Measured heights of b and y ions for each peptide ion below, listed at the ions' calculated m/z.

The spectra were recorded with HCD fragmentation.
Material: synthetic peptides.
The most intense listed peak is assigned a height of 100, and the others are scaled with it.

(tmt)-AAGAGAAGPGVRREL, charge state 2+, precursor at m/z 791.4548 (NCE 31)
301.207	18 [b1]
372.244	15 [b2]
417.246	19 [y3]
429.266	9 [b3]
500.303	12 [b4]
541.807	3 [y11++]
557.324	7 [b5]
573.347	3 [y4]
583.336	5 [b12++]
605.836	3 [y13++]
628.362	12 [b6]
641.355	7 [y14++]
661.386	73 [b13++]
699.399	12 [b7]
725.907	100 [b14++]
756.420	15 [b8]
826.489	4 [y7]
883.511	7 [y8]
954.548	4 [y9]
1009.563	4 [b11]
1025.585	3 [y10]
1082.607	3 [y11]
1165.664	8 [b12]
1210.665	6 [y13]
1281.702	6 [y14]

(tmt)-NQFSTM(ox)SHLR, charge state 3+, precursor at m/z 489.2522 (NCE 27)
175.119	20 [y1]
213.135	5 [y3++]
256.651	6 [y4++]
288.203	14 [y2]
330.168	12 [y5++]
344.213	8 [b1]
380.692	27 [y6++]
424.208	16 [y7++]
425.262	12 [y3]
472.272	100 [b2]
512.294	41 [y4]
589.777	7 [b8++]
619.340	29 [b3]
646.319	10 [b9++]
659.329	24 [y5]
706.372	23 [b4]
760.377	26 [y6]
807.420	8 [b5]
847.409	17 [y7]

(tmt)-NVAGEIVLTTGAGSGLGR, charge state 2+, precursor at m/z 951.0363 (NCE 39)
175.119	18 [y1]
232.140	5 [y2]
344.213	100 [b1]
345.224	5 [y3]
402.246	7 [y4]
443.282	53 [b2]
489.278	5 [y5]
514.319	34 [b3]
546.299	10 [y6]
571.340	18 [b4]
617.337	5 [y7]
674.358	12 [y8]
700.383	63 [b5]
775.406	11 [y9]
813.467	42 [b6]
876.453	17 [y10]
912.535	33 [b7]
989.537	22 [y11]
1025.619	14 [b8]
1088.606	21 [y12]
1126.667	4 [b9]
1201.690	19 [y13]
1284.736	2 [b11]
1330.733	5 [y14]
1387.754	18 [y15]
1458.791	22 [y16]
1557.859	7 [y17]

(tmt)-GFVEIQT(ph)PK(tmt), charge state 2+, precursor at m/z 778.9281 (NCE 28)
287.192	2 [b1]
376.276	5 [y1]
434.260	5 [b2]
473.328	100 [y2]
533.328	5 [b3]
662.371	12 [b4]
775.455	8 [b5]
895.485	2 [y5]
903.514	8 [b6]
1084.528	1 [b7]

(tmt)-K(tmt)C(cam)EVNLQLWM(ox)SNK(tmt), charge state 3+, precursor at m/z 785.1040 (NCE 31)
376.276	12 [y1]
438.754	8 [b3++]
455.736	4 [y5++]
488.289	8 [b4++]
490.319	12 [y2]
545.310	24 [b5++]
577.351	32 [y3]
601.852	28 [b6++]
665.881	100 [b7++]
722.423	72 [b8++]
724.386	20 [y4]
815.463	20 [b9++]
888.981	8 [b10++]
910.465	24 [y5]
1023.549	12 [y6]
1089.613	8 [b5]
1151.608	4 [y7]
1202.697	8 [b6]
1330.755	12 [b7]
1443.839	8 [b8]